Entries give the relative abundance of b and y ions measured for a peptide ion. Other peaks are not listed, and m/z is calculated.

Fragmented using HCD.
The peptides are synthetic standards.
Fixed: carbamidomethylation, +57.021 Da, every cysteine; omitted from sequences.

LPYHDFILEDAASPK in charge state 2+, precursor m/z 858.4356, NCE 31
147.113 190 y1
211.144 233 b2
244.166 999 y2
331.198 381 y3
374.207 61 b3
402.235 78 y4
443.727 17 b7++
473.272 217 y5
500.269 15 b8++
511.266 134 b4
588.299 142 y6
622.303 155 b10++
626.293 200 b5
657.822 20 b11++
671.836 604 y12++
717.341 127 y7
753.367 171 y13++
773.362 286 b6
801.894 429 y14++
830.425 273 y8
886.446 304 b7
943.509 182 y9
999.530 95 b8
1090.578 339 y10
1128.572 54 b9
1205.605 503 y11
1243.599 142 b10
1314.636 96 b11
1342.664 258 y12
1385.674 81 b12
1472.706 130 b13
1505.727 169 y13
1602.780 21 y14

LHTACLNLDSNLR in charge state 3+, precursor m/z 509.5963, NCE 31
175.119 82 y1
251.150 123 b2
288.203 18 y2
292.136 93 b5++
348.679 63 b6++
352.198 77 b3
402.246 80 y3
405.700 38 b7++
423.235 23 b4
489.278 670 y4
583.266 481 b5
604.305 999 y5
696.350 206 b6
707.349 70 y12++
717.389 410 y6
810.393 347 b7
831.432 131 y7

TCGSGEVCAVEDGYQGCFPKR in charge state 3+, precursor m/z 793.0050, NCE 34
175.119 494 y1
262.086 597 b2
303.214 55 y2
319.107 138 b3
400.267 751 y3
406.139 56 b4
446.727 74 y7++
547.335 278 y4
556.769 62 y9++
592.203 155 b6
614.282 78 y10++
678.804 60 y11++
691.272 102 b7
707.366 171 y5
728.338 97 y12++
763.856 72 y13++
764.387 999 y6
843.872 145 y14++
851.302 50 b8
892.446 571 y7
922.339 84 b9
986.438 46 y17++
1029.954 29 y18++
1055.509 182 y8
1058.465 116 y19++
1112.531 795 y9
1227.557 592 y10
1356.600 837 y11
1455.669 312 y12
1526.706 252 y13
1686.736 169 y14
1785.805 26 y15

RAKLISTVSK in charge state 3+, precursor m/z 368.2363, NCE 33
147.113 464 y1
178.624 12 b3++
228.146 155 b2
234.145 999 y2
235.166 326 b4++
261.150 6 y5++
291.708 67 b5++
317.692 6 y6++
333.213 300 y3
335.224 61 b6++
356.240 875 b3
385.748 54 b7++
434.261 197 y4
469.325 621 b4
478.798 7 b9++
521.293 674 y5
582.409 65 b5
634.377 128 y6
669.441 48 b6
747.461 11 y7
770.488 133 b7

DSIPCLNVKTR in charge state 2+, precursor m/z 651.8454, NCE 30
175.119 18 y1
203.066 51 b2
276.167 15 y2
309.190 2 y5++
316.150 13 b3
404.262 22 y3
413.203 1 b4
445.747 36 y7++
494.274 999 y8++
503.330 11 y4
550.816 56 y9++
594.332 13 y10++
617.373 48 y5
730.457 65 y6
890.488 63 y7
987.540 628 y8
1100.625 4 y9
1128.572 2 b10

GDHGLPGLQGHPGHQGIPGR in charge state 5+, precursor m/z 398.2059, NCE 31
165.100 134 y3++
175.119 247 y1
232.140 59 y2
310.115 188 b3
329.193 999 y3
367.136 412 b4
382.712 155 y7++
411.222 125 y8++
459.749 394 y9++
470.916 33 y14+++
480.220 382 b5
499.299 333 y5
503.267 38 y15+++
528.278 95 y10++
556.789 57 y11++
612.299 243 b13++
620.818 44 y12++
627.357 201 y6
634.294 108 b7
705.871 54 y14++
821.438 49 y8
918.490 267 y9

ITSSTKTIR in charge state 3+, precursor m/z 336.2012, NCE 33
175.119 999 y1
215.139 81 b2
259.176 81 y4++
288.203 175 y2
309.700 117 y5++
353.216 232 y6++
389.203 125 b4
389.251 725 y3
396.732 339 y7++
447.256 122 y8++
517.346 556 y4
618.393 535 y5
705.425 581 y6
792.457 221 y7

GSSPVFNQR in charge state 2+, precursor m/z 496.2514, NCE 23
145.061 20 b2
175.119 152 y1
303.178 174 y2
380.709 999 y6++
424.225 305 y7++
428.214 65 b5
467.741 330 y8++
564.289 198 y4
663.357 97 y5
760.410 326 y6
847.442 42 y7